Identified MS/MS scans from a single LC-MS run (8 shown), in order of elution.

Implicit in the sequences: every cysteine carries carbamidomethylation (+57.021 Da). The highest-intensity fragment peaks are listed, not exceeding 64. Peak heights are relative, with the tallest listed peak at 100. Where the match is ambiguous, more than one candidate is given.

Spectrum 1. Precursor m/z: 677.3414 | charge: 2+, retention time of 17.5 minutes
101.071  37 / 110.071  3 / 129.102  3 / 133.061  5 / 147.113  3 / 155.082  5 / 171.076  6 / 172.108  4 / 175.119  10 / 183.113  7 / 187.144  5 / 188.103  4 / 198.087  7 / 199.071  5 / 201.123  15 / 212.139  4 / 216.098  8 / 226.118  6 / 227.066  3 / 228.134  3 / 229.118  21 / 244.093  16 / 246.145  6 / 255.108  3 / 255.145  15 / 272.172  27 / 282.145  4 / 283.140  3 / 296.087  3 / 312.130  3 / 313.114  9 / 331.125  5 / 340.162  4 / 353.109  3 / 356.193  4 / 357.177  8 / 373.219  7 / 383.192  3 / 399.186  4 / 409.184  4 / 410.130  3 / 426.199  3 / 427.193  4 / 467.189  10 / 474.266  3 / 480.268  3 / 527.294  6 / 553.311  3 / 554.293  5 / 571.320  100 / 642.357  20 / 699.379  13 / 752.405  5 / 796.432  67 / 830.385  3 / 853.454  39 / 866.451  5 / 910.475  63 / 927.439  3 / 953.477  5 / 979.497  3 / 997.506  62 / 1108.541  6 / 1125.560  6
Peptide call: LDQSGGPGAPTTPR
How sure: very strong
Monoisotopic mass: 1352.6684 Da
Assignments: y1 175.119; y2 272.172; y3 373.219; y4 474.266; y5 571.320; y6 642.357; y7 699.379; y8 796.432; y9 853.454; y10 910.475; y11 997.506; y12 1125.560; b2 229.118; b3 357.177; y2-NH3 255.145; y3-NH3 356.193; y5-H2O 553.311; y5-NH3 554.293; y11-H2O 979.497; y12-NH3 1108.541; b4-H2O 426.199; a2 201.123; int. GP 155.082; int. QS-CO 188.103; int. QS-H2O 198.087; int. QS 216.098; int. PGA 226.118; int. DQ 244.093; int. GPGA 283.140; int. DQS-H2O 313.114; int. DQS 331.125; imm(Q) 101.071

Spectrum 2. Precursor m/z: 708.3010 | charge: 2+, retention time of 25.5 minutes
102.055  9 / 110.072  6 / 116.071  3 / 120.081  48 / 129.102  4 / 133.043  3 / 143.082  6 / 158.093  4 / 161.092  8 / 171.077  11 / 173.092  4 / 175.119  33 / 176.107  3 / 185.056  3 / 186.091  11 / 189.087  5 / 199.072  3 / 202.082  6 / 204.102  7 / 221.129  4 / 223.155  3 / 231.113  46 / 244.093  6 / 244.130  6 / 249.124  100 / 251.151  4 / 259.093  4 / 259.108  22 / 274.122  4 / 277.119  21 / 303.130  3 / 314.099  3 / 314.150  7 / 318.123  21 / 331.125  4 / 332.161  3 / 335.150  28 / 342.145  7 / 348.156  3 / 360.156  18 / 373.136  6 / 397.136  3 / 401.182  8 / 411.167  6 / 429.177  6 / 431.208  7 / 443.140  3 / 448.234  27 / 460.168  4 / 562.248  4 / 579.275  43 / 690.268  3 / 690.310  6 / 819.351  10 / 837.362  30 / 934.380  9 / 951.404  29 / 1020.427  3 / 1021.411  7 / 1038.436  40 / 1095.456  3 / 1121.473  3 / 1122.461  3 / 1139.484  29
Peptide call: EFTSNEEMLCR
How sure: very strong
Monoisotopic mass: 1414.5857 Da
Assignments: y1 175.119; y2 335.150; y3 448.234; y4 579.275; y6 837.362; y7 951.404; y8 1038.436; y9 1139.484; b2 277.119; y1-NH3 158.093; y2-NH3 318.123; y3-NH3 431.208; y4-NH3 562.248; y5-H2O 690.310; y6-H2O 819.351; y7-NH3 934.380; y8-H2O 1020.427; y8-NH3 1021.411; y9-H2O 1121.473; y9-NH3 1122.461; b2-H2O 259.108; b3-H2O 360.156; b6-H2O 690.268; a1 102.055; a2 249.124; int. TS-CO 161.092; int. TS-H2O 171.077; int. TS 189.087; int. SN 202.082; int. NE 244.093; int. EE 259.093; int. LC 274.122; int. TSN 303.130; int. SNE 331.125; int. NEE 373.136; int. SNEE 460.168; imm(F) 120.081; imm(C(cam)) 133.043

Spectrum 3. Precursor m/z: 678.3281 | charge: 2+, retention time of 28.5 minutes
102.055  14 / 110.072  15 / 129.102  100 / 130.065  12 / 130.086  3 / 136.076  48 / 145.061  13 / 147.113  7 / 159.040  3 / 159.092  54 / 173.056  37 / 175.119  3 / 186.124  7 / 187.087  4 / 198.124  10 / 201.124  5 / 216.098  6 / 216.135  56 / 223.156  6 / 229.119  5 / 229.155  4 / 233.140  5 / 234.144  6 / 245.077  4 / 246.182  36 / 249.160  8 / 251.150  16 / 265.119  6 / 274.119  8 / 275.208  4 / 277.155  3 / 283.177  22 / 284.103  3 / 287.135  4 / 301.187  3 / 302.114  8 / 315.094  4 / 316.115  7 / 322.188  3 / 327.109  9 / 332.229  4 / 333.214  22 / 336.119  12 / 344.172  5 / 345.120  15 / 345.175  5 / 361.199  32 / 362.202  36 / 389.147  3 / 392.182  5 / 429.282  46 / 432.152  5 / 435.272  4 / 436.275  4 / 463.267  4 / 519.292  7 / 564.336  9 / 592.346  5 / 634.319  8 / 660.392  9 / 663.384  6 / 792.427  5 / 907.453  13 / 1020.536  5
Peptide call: [+43.0058]-EYLDEAYPGKK
How sure: very strong
Monoisotopic mass: 1354.6405 Da
Assignments: y1 147.113; y2 275.208; y3 332.229; y4 429.282; y5 592.346; y6 663.384; y7 792.427; y8 907.453; y9 1020.536; b1 173.056; b2 336.119; y1-H2O 129.102; y1-NH3 130.086; a1 145.061; int. PGK 283.177; int. DEA 316.115; int. YLD 392.182; imm(E) 102.055; imm(Y) 136.076

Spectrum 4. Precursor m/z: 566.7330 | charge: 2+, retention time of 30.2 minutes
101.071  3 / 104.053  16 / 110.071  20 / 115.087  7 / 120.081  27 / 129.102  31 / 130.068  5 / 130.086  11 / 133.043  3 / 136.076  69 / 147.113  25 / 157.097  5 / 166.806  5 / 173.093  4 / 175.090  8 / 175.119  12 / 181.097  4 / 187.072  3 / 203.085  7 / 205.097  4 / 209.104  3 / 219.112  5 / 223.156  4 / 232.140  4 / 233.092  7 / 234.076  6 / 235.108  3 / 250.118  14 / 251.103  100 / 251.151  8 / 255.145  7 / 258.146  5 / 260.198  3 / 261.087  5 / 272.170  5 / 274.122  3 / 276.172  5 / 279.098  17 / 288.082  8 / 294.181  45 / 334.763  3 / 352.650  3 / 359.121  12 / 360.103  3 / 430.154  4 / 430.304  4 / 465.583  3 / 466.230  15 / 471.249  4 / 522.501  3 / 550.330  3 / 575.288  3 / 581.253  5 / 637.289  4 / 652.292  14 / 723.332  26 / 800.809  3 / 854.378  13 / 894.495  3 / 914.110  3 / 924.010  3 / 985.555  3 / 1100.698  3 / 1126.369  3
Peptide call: N[+0.9840]YMAADGDFK
How sure: very strong
Monoisotopic mass: 1131.4543 Da
Assignments: y1 147.113; y2 294.181; y4 466.230; y5 581.253; y6 652.292; y7 723.332; y8 854.378; b2 279.098; y1-H2O 129.102; y1-NH3 130.086; y2-H2O 276.172; b2-H2O 261.087; a2 251.103; int. MA-CO 175.090; int. AD 187.072; int. MA 203.085; int. MAA 274.122; int. DGD 288.082; int. ADGD 359.121; imm(M) 104.053; imm(F) 120.081; imm(Y) 136.076

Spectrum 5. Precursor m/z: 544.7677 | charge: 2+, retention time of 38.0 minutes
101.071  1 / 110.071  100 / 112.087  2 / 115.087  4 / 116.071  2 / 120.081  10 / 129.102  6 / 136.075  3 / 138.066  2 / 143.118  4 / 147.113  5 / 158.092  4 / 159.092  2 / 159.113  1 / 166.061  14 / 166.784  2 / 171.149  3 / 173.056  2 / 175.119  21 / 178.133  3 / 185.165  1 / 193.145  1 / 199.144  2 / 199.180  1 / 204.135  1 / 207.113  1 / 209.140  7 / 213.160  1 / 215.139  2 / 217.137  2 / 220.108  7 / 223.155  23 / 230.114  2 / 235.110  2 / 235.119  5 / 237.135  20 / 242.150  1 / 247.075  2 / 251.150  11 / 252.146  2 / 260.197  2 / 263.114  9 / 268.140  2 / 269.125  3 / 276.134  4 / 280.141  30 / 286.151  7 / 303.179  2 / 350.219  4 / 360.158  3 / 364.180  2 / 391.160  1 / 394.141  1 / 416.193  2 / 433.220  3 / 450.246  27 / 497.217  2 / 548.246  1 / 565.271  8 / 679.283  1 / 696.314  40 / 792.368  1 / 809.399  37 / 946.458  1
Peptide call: [+43.0058]-VHIMDFQR
How sure: very strong
Monoisotopic mass: 1087.5233 Da
Assignments: y1 175.119; y2 303.179; y3 450.246; y4 565.271; y5 696.314; y6 809.399; y7 946.458; b2 280.141; y1-NH3 158.092; y2-NH3 286.151; y3-NH3 433.220; y4-NH3 548.246; y5-NH3 679.283; y6-NH3 792.368; a1 115.087; a2 252.146; int. HI-CO 223.155; int. MD 247.075; int. HI 251.150; int. FQ 276.134; int. IMD 360.158; int. DFQ 391.160; int. MDF 394.141; int. HIMD 497.217; imm(Q) 101.071; imm(H) 110.071; imm(R-NH3) 112.087; imm(F) 120.081

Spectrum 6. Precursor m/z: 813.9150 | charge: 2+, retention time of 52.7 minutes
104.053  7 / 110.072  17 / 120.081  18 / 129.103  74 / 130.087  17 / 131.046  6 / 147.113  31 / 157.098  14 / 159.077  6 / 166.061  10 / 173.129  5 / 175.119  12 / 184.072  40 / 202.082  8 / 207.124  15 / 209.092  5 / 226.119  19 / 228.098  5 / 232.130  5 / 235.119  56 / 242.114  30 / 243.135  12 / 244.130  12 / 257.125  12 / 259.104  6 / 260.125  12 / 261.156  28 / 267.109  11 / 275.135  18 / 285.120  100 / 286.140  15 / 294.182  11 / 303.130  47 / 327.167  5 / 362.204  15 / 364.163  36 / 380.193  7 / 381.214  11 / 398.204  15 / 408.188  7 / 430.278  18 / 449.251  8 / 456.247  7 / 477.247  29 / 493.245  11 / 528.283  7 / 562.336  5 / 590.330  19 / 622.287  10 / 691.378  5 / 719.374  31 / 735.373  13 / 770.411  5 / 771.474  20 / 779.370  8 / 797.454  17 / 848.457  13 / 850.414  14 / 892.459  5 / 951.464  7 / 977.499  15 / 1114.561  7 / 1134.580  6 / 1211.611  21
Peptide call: [+43.0058]-SATLPHEILEMTNK
How sure: very strong
Monoisotopic mass: 1625.8083 Da
Assignments: y1 147.113; y2 261.156; y3 362.204; y4 493.245; y5 622.287; y6 735.373; y7 848.457; y8 977.499; y9 1114.561; y10 1211.611; b1 131.046; b2 202.082; b3 303.130; b7 779.370; b8 892.459; b10 1134.580; y1-H2O 129.103; y1-NH3 130.087; y2-NH3 244.130; b2-H2O 184.072; b3-H2O 285.120; b4-H2O 398.204; a3 275.135; int. PH-CO 207.124; int. PH 235.119; int. EI 243.135; int. HE 267.109; int. PHE 364.163; int. HEI 380.193; int. TLPH 449.251; int. LPHE 477.247; int. PHEIL 590.330; int. PHEILE 719.374; imm(M) 104.053; imm(H) 110.072

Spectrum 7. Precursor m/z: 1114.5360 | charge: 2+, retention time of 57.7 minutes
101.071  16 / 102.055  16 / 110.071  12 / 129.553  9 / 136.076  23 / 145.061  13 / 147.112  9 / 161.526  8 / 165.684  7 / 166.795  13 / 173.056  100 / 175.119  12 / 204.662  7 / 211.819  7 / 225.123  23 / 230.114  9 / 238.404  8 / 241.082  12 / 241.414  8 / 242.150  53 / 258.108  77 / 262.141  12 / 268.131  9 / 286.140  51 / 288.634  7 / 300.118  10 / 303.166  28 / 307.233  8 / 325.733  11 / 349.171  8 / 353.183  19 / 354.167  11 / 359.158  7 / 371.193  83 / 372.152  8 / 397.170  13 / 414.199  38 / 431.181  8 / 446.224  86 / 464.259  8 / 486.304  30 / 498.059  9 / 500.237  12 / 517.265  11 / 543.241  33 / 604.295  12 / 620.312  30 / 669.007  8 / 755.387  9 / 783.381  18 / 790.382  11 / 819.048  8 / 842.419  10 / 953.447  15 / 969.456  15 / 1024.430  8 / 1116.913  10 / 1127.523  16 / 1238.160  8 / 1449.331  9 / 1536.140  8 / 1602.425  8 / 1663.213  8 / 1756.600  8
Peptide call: [+43.0058]-ELQELPGLSHQYWSAPSDK
How sure: very strong
Monoisotopic mass: 2227.0546 Da
Assignments: y1 147.112; y2 262.141; y3 349.171; y4 446.224; y5 517.265; y6 604.295; y7 790.382; y8 953.447; b1 173.056; b2 286.140; b3 414.199; b4 543.241; y5-NH3 500.237; b2-H2O 268.131; b3-NH3 397.170; a1 145.061; int. PSD 300.118; int. LQE-H2O 353.183; int. LQE 371.193; int. PGLSHQ 620.312; imm(Q) 101.071; imm(E) 102.055; imm(H) 110.071; imm(Y) 136.076

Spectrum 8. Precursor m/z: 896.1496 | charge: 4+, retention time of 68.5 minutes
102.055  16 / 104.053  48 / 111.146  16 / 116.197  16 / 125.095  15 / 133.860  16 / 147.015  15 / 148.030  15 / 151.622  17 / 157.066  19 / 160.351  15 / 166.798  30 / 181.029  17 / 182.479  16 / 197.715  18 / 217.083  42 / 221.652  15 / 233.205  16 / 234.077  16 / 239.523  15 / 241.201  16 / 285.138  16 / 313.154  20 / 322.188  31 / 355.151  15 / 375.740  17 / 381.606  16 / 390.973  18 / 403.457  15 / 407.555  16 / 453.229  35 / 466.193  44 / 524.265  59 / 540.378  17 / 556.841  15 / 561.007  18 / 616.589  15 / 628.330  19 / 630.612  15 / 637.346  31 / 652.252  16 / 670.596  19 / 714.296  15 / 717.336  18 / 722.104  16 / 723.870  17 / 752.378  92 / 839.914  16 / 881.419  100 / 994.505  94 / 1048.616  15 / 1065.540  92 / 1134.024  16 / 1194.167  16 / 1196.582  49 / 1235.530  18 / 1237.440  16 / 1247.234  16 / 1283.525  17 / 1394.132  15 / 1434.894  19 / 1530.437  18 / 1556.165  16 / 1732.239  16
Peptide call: SESNINLCGSHCGVSIGEDGPSQMALEDLAMFR
How sure: strong
Monoisotopic mass: 3580.5691 Da
Assignments: y2 322.188; y3 453.229; y4 524.265; y5 637.346; y6 752.378; y7 881.419; y8 994.505; y9 1065.540; y10 1196.582; b2 217.083; b30-H2O++ 1556.165; int. PSQ 313.154; imm(E) 102.055; imm(M) 104.053

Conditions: The specimen is from Homo sapiens. Experimental condition: clinical group: histologically normal; time: adult; material: monocytes; extract: basic reversed-phase peptide fractionation; method: basic reversed-phase fractionation, LTQ Orbitrap Velos; fraction: 13. Acquired with HCD fragmentation.